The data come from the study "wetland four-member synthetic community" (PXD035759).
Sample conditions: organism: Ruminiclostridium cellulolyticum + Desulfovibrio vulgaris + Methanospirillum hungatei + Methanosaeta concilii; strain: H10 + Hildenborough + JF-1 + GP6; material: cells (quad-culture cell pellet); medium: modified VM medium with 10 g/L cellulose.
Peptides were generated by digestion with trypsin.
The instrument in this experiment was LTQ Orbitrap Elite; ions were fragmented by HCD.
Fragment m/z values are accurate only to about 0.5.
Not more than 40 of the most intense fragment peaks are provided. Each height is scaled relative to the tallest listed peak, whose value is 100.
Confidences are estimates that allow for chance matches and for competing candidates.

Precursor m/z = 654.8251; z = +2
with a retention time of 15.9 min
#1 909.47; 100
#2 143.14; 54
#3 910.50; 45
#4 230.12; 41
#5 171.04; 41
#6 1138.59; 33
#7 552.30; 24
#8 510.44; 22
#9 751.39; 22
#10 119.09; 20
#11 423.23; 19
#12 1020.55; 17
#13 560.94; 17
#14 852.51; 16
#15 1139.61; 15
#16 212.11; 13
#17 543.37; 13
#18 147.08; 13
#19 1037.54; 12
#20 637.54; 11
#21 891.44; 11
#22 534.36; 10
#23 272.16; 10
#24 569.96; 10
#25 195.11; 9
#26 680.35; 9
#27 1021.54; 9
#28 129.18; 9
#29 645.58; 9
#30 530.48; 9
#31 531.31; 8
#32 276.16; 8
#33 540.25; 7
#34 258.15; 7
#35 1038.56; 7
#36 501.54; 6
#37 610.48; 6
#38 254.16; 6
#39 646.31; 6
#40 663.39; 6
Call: AVTQGTAQEFEK
Match probability: 99%
Modified residues: none
Monoisotopic mass: 1307.6357 Da
Bonds covered: 10 of 11
Protein match: Peptidase S74 domain-containing protein (Ccel_1519, B8I245)
Location: 185-196
Species: Ruminiclostridium cellulolyticum
Residues whose order the peaks leave open: A1-V2
Fragment matches: 147.08 is y1, 276.16 is y2, 423.23 is y3, 552.30 is y4, 680.35 is y5, 751.39 is y6, 852.51 is y7, 909.47 is y8, 1037.54 is y9, 1138.59 is y10, 569.96 is y10^2, 171.04 is b2, 272.16 is b3, 129.18 is y1-H2O, 258.15 is y2-H2O, 534.36 is y4-H2O, 663.39 is y5-NH3, 891.44 is y8-H2O, 1020.55 is y9-NH3, 510.44 is y9-H2O^2, 560.94 is y10-H2O^2, 610.48 is y11-H2O^2, 254.16 is b3-H2O, 540.25 is b6-H2O, 143.14 is a2, 910.50 is y8 isotope, 1021.54 is y9-NH3 isotope, 1038.56 is y9 isotope, 1139.61 is y10 isotope